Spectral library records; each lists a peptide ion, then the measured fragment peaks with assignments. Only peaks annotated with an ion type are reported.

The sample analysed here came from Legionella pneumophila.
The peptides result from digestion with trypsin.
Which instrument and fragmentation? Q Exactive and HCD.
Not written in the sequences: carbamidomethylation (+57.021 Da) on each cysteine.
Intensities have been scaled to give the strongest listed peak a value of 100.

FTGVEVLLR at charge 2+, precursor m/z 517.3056
- 886.535 / 25.90 = y8
- 868.524 / 2.03 = y8-H2O
- 785.488 / 100.00 = y7
- 768.460 / 1.40 = y7-NH3
- 728.466 / 10.30 = y6
- 629.398 / 45.56 = y5
- 611.387 / 2.73 = y5-H2O
- 508.300 / 1.25 = p-H2O 2+
- 500.355 / 22.62 = y4
- 405.213 / 1.11 = b4
- 401.287 / 9.16 = y3
- 387.187 / 1.59 = TGVE internal
- 385.208 / 1.87 = GVEV internal
- 384.260 / 2.25 = y3-NH3
- 377.218 / 5.58 = a4
- 306.144 / 5.81 = b3
- 288.203 / 6.41 = y2
- 288.134 / 14.79 = b3-H2O
- 286.139 / 3.30 = GVE internal
- 271.176 / 2.56 = y2-NH3
- 258.145 / 3.05 = TGV internal
- 249.123 / 20.39 = b2
- 240.134 / 1.21 = TGV-H2O internal
- 231.113 / 8.18 = b2-H2O
- 229.118 / 3.21 = VE internal
- 227.175 / 1.95 = LL internal
- 221.128 / 52.59 = a2
- 201.123 / 2.61 = VE-CO internal
- 199.180 / 3.20 = LL-CO internal
- 175.119 / 12.77 = y1
- 159.076 / 3.99 = TG internal
- 158.092 / 1.34 = y1-NH3
- 157.097 / 3.25 = GV internal
- 129.102 / 8.45 = GV-CO internal
- 120.081 / 81.10 = imm. F
- 102.055 / 1.74 = imm. E
Confidence: very strong

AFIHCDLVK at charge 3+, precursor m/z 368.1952
- 771.382 / 20.04 = y6
- 634.323 / 25.93 = y5
- 526.208 / 18.23 = IHCD internal
- 488.217 / 2.94 = CDLV internal
- 474.293 / 2.76 = y4
- 442.736 / 7.36 = y7 2+
- 413.124 / 8.44 = HCD internal
- 398.218 / 5.12 = FIH internal
- 389.149 / 12.28 = CDL internal
- 386.194 / 35.57 = y6 2+
- 359.265 / 5.43 = y3
- 246.181 / 6.22 = y2
- 228.170 / 1.11 = y2-H2O
- 219.113 / 5.95 = b2
- 191.118 / 43.26 = a2
- 147.113 / 38.65 = y1
- 130.086 / 24.57 = y1-NH3
- 129.102 / 22.34 = y1-H2O
- 120.081 / 100.00 = imm. F
- 110.072 / 30.30 = imm. H
Confidence: very strong

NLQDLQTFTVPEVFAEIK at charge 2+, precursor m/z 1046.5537
- 1736.909 / 4.82 = y15
- 1508.798 / 10.01 = y13
- 1491.778 / 9.65 = y13-NH3
- 1380.741 / 27.76 = y12
- 1279.694 / 28.13 = y11
- 1132.625 / 29.26 = y10
- 1031.577 / 17.00 = y9
- 932.509 / 100.00 = y8
- 860.449 / 4.13 = y15-NH3 2+
- 813.411 / 4.97 = b7
- 712.364 / 3.96 = b6
- 706.409 / 6.30 = y6
- 695.336 / 6.84 = b6-NH3
- 673.319 / 16.54 = PEVFAE internal
- 607.345 / 20.03 = y5
- 584.304 / 11.70 = b5
- 567.276 / 11.89 = b5-NH3
- 556.309 / 8.27 = a5
- 544.276 / 5.91 = PEVFA internal
- 485.236 / 5.96 = QDLQ internal
- 471.220 / 35.43 = b4
- 460.276 / 10.86 = y4
- 454.193 / 15.19 = b4-NH3
- 453.210 / 4.17 = b4-H2O
- 371.229 / 4.90 = y3-H2O
- 357.177 / 20.25 = LQD internal
- 356.193 / 20.90 = b3
- 339.166 / 8.53 = b3-NH3
- 326.170 / 12.50 = VPE internal
- 260.197 / 7.59 = y2
- 228.134 / 27.42 = b2
- 200.139 / 31.52 = a2
- 147.113 / 4.43 = y1
- 129.102 / 4.69 = y1-H2O
- 120.081 / 16.76 = imm. F
- 101.071 / 21.77 = imm. Q
Confidence: very strong

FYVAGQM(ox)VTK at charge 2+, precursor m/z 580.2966
- 1012.513 / 3.78 = y9
- 948.515 / 2.83 = y9-CH4SO
- 849.450 / 39.55 = y8
- 785.451 / 28.27 = y8-CH4SO
- 750.381 / 44.60 = y7
- 732.368 / 1.78 = y7-H2O
- 686.383 / 24.04 = y7-CH4SO
- 679.344 / 23.21 = y6
- 648.309 / 2.40 = b6-H2O
- 622.324 / 2.29 = y5
- 615.346 / 11.09 = y6-CH4SO
- 494.264 / 3.68 = y4
- 430.266 / 2.44 = y4-CH4SO
- 410.207 / 7.34 = b3
- 404.160 / 3.13 = AGQM(ox) internal
- 347.229 / 2.75 = y3
- 334.176 / 2.01 = YVA internal
- 333.123 / 2.36 = GQM(ox) internal
- 311.139 / 53.96 = b2
- 283.144 / 100.00 = a2
- 263.139 / 4.05 = YV internal
- 257.124 / 2.24 = AGQ internal
- 248.160 / 3.50 = y2
- 235.144 / 7.47 = YV-CO internal
- 228.134 / 1.88 = VAG internal
- 201.123 / 30.88 = VT internal
- 183.113 / 3.68 = VT-H2O internal
- 173.128 / 4.63 = VT-CO internal
- 171.113 / 6.33 = VA internal
- 147.113 / 5.76 = y1
- 143.118 / 7.85 = VA-CO internal
- 136.076 / 59.42 = imm. Y
- 130.086 / 3.00 = y1-NH3
- 129.102 / 12.65 = y1-H2O
- 120.081 / 56.69 = imm. F
- 101.071 / 2.87 = imm. Q
Confidence: very strong